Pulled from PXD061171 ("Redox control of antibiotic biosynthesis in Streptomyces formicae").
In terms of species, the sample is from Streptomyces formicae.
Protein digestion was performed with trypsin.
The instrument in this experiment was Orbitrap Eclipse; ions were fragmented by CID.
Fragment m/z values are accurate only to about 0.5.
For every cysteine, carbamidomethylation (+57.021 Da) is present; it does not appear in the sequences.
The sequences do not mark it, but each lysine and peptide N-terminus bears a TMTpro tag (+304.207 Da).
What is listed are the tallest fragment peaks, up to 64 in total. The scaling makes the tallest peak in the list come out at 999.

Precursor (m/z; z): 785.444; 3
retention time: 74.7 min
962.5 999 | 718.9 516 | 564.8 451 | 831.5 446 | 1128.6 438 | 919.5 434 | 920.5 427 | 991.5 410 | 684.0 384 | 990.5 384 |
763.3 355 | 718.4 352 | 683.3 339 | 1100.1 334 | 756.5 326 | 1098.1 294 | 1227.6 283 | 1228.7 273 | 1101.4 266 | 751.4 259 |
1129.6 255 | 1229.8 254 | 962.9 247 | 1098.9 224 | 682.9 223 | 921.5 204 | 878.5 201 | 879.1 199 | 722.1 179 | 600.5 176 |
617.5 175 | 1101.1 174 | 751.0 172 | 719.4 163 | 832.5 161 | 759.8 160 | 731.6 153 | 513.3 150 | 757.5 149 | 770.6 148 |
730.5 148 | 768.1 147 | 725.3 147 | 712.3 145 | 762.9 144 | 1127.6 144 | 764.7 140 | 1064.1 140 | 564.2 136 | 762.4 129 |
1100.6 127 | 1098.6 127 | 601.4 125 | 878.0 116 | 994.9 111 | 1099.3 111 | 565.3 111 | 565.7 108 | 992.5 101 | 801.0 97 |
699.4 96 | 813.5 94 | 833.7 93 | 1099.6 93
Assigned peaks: 513.3 y5, 564.8 y11++, 617.5 b4, 683.3 b11++, 699.4 y7, 718.9 b12++, 730.5 b5, 756.5 y8, 757.5 y8 iso1, 762.9 y15++, 831.5 b6, 832.5 b6 iso1, 878.0 b15++, 919.5 y9, 990.5 y10, 1100.6 a9, 1127.6 y11, 1128.6 b9, 1129.6 b9 iso1, 1227.6 b10, 1228.7 b10 iso1
Ranking:
1. GVGVLTPEAVHAYGVSGPIAR	almost certain
Elemental formula: C100[13C]7H173N27[15N]2O30; Monoisotopic mass: 2353.3079 Da; Matched intensity: 38%; Cleavages seen: 11 of 20; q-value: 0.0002; Source protein: NADH-quinone oxidoreductase subunit D (nuoD, A0A291QD97); Protein's organism: Streptomyces formicae; Residues the ladder does not order: G1-V4, P7-A9, G17-R21